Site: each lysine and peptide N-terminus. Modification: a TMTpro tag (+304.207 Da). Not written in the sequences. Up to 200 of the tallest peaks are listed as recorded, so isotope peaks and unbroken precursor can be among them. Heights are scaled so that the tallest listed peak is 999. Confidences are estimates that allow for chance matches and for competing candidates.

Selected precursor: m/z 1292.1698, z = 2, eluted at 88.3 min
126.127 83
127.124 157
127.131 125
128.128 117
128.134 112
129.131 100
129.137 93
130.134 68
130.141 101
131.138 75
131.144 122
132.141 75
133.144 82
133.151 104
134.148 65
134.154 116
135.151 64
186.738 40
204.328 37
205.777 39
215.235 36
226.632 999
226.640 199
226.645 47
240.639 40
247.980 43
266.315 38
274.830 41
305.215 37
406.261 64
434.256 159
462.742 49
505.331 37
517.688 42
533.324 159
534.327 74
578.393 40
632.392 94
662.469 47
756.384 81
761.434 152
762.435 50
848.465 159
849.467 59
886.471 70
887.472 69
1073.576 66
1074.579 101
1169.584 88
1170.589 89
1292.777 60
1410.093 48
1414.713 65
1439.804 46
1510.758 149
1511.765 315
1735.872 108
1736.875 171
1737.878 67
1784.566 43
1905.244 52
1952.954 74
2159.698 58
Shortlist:
1) EVVESPQPPFPGETPQSGLQR - 99%
Modifications: only the fixed ones | Formula: C108[13C]7H180N28[15N]2O37 | Monoisotopic mass: 2582.3301 Da | Intensity explained: 57% | Precursor neutral mass: 2582.325 Da | Order not shown by the fragments: P6-Q7, P8-F10, P11-E13, T14-R21
Assigned peaks: 126.127 -> reporter | 127.124 -> reporter | 127.131 -> reporter | 128.128 -> reporter | 128.134 -> reporter | 129.131 -> reporter | 129.137 -> reporter | 130.134 -> reporter | 130.141 -> reporter | 131.138 -> reporter | 131.144 -> reporter | 132.141 -> reporter | 133.144 -> reporter | 133.151 -> reporter | 134.148 -> reporter | 134.154 -> reporter | 135.151 -> reporter | 305.215 -> whole tag | 406.261 -> a1 | 434.256 -> b1 | 505.331 -> a2 | 533.324 -> b2 | 534.327 -> b2 iso1 | 632.392 -> b3 | 761.434 -> b4 | 762.435 -> b4 iso1 | 848.465 -> b5 | 849.467 -> b5 iso1 | 886.471 -> y8 | 887.472 -> y8 iso1 | 1073.576 -> b7 | 1169.584 -> y11 | 1170.589 -> y11 iso1 | 1510.758 -> y14 | 1735.872 -> y16 | 1736.875 -> y16 iso1 | 1737.878 -> y16 iso2

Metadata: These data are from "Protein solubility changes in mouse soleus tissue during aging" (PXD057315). The sample under study is from Mus musculus. Cleavage enzyme: trypsin. The measurements used Orbitrap Exploris 480 as the mass spectrometer and HCD for fragmentation.